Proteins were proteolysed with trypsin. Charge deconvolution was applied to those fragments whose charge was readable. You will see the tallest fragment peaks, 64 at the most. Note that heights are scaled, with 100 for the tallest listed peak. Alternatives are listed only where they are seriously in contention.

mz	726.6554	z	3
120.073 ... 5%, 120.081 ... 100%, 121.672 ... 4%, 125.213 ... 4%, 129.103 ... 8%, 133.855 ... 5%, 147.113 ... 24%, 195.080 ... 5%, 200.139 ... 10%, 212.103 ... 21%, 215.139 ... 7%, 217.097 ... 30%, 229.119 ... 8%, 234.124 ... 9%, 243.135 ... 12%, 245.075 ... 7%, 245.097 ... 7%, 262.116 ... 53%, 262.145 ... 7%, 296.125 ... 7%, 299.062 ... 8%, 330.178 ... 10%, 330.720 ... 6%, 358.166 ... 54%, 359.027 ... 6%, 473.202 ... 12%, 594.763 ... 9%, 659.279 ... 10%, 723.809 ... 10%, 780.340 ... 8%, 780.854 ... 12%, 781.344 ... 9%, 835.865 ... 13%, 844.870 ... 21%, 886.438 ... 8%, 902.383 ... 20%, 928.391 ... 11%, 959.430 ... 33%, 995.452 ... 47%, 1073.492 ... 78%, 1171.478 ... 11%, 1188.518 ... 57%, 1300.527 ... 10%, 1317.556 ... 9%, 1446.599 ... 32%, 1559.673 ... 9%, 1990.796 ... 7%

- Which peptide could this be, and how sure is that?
  FNLDEIEEN(+0.98)SYREFEDK
Match confidence: firm, 98%
Lower-ranked matches: none close

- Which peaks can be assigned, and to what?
  147.11 = y1, 1073.49 = y8, 1188.52 = y9, 594.76 = y9++, 1317.56 = y10, 659.28 = y10++, 1446.60 = y11, 723.81 = y11++, 1559.67 = y12, 780.34 = y12++, 844.87 = y13++, 902.38 = y14++, 262.12 = b2, 129.10 = y1-H2O, 1171.48 = y9-NH3, 1300.53 = y10-NH3, 835.87 = y13-H2O++, 245.10 = b2-NH3, 473.20 = b4-NH3, 234.12 = a2, 215.14 = int(EI-CO), 229.12 = int(LD), 243.14 = int(EI), 245.08 = int(DE), 120.08 = Imm-F

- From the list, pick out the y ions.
  y1, y8, y9, y10, y11, y12, y13 and y14.

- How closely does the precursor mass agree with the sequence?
  Calculated m/z 726.6552 implies an error of +0.3 ppm.